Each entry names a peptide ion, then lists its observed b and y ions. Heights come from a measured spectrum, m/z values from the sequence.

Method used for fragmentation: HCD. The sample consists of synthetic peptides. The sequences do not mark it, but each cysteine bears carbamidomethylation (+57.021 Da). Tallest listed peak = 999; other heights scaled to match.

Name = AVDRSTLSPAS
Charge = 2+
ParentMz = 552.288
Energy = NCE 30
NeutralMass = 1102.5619
#,ProductMz,Height,Ion
1,106.050,80,y1
2,171.113,80,b2
3,177.087,30,y2
4,274.140,659,y3
5,361.172,120,y4
6,415.722,60,b8^2+
7,442.241,20,b4
8,464.248,220,b9^2+
9,474.256,30,y5
10,499.767,60,b10^2+
11,529.273,20,b5
12,630.321,50,b6
13,743.405,230,b7
14,830.437,999,b8
15,933.464,40,y9
16,998.527,70,b10
//

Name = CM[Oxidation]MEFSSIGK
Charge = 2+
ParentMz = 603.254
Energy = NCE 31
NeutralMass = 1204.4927
#,ProductMz,Height,Ion
1,147.113,200,y1
2,204.134,649,y2
3,308.073,460,b2
4,317.218,150,y3
5,404.250,170,y4
6,439.114,150,b3
7,491.282,270,y5
8,523.238,20,y9^2+
9,568.156,160,b4
10,638.351,430,y6
11,715.225,60,b5
12,767.393,400,y7
13,898.434,999,y8
14,1045.469,60,y9
//

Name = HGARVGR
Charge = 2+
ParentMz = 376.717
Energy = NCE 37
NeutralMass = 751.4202
#,ProductMz,Height,Ion
1,175.119,894,y1
2,195.088,999,b2
3,211.617,105,b4^2+
4,232.140,237,y2
5,244.159,26,y4^2+
6,266.125,158,b3
7,279.677,158,y5^2+
8,308.188,421,y6^2+
9,331.209,421,y3
10,422.226,158,b4
11,558.347,79,y5
12,578.316,158,b6
13,615.369,315,y6
//

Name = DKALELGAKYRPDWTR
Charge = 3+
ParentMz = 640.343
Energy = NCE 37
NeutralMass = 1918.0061
#,ProductMz,Height,Ion
1,175.119,460,y1
2,244.129,200,b2
3,276.167,30,y2
4,315.166,250,b3
5,415.717,20,y6^2+
6,428.250,40,b4
7,462.246,519,y3
8,497.249,30,y7^2+
9,557.293,20,b5
10,561.296,40,y8^2+
11,596.815,50,y9^2+
12,625.325,290,y10^2+
13,674.326,130,y5
14,681.867,549,y11^2+
15,729.391,20,b13^2+
16,746.389,579,y12^2+
17,802.931,659,y13^2+
18,838.449,999,y14^2+
19,902.497,40,y15^2+
//

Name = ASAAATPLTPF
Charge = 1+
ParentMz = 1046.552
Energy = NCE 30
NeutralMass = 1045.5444
#,ProductMz,Height,Ion
1,230.114,80,b3
2,263.139,999,y2
3,301.151,200,b4
4,364.187,420,y3
5,372.188,200,b5
6,473.235,350,b6
7,570.288,70,b7
8,574.324,699,y5
9,675.371,110,y6
10,683.372,160,b8
11,784.420,180,b9
//

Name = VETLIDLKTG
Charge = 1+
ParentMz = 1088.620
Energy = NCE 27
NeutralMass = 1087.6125
#,ProductMz,Height,Ion
1,229.118,90,b2
2,305.182,240,y3
3,330.166,350,b3
4,418.266,300,y4
5,443.250,759,b4
6,533.293,340,y5
7,556.334,420,b5
8,646.377,150,y6
9,671.361,999,b6
10,759.461,60,y7
11,784.445,440,b7
12,860.509,160,y8
13,912.540,170,b8
14,1013.588,789,b9
//

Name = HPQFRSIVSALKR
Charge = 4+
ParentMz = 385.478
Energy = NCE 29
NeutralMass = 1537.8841
#,ProductMz,Height,Ion
1,175.119,296,y1
2,208.653,88,y3^2+
3,235.119,99,b2
4,244.171,66,y4^2+
5,287.687,121,y5^2+
6,303.214,351,y2
7,333.677,22,b5^2+
8,337.221,44,y6^2+
9,377.193,99,b6^2+
10,416.298,318,y3
11,433.735,384,b7^2+
12,435.598,22,y11^3+
13,437.279,11,y8^2+
14,467.949,999,y12^3+
15,483.269,187,b8^2+
16,487.335,187,y4
17,515.330,22,y9^2+
18,526.785,187,b9^2+
19,562.304,110,b10^2+
20,574.367,439,y5
21,588.864,252,y10^2+
22,652.893,340,y11^2+
23,673.436,88,y6
24,701.420,33,y12^2+
//

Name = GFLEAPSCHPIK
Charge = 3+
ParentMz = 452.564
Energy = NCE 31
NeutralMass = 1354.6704
#,ProductMz,Height,Ion
1,147.113,130,y1
2,205.097,250,b2
3,260.197,20,y2
4,318.181,40,b3
5,357.250,240,y3
6,371.189,30,y6^2+
7,419.716,999,y7^2+
8,455.234,270,y8^2+
9,494.309,70,y4
10,519.755,20,y9^2+
11,576.298,20,y10^2+
12,654.339,80,y5
13,741.371,280,y6
14,838.424,490,y7
15,909.461,190,y8
16,1038.504,30,y9
//

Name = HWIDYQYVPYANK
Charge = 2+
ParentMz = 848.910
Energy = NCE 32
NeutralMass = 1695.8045
#,ProductMz,Height,Ion
1,147.113,70,y1
2,261.156,220,y2
3,324.146,589,b2
4,332.193,190,y3
5,422.193,10,b6^2+
6,437.230,110,b3
7,495.256,70,y4
8,503.725,20,b7^2+
9,552.257,120,b4
10,553.259,40,b8^2+
11,592.309,999,y5
12,683.317,40,b10^2+
13,691.377,90,y6
14,715.320,70,b5
15,843.378,160,b6
16,854.441,60,y7
17,982.499,20,y8
18,1006.442,210,b7
19,1105.510,230,b8
20,1145.563,50,y9
21,1260.589,70,y10
22,1365.626,10,b10
23,1373.674,100,y11
24,1436.663,20,b11
25,1559.753,40,y12
//

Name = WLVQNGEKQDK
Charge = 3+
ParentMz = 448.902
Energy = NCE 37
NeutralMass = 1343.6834
#,ProductMz,Height,Ion
1,147.113,999,y1
2,262.140,187,y2
3,352.682,62,y6^2+
4,390.198,156,y3
5,399.239,47,b3
6,518.293,281,y4
7,704.357,312,y6
8,818.400,390,y7
9,946.459,62,y8
//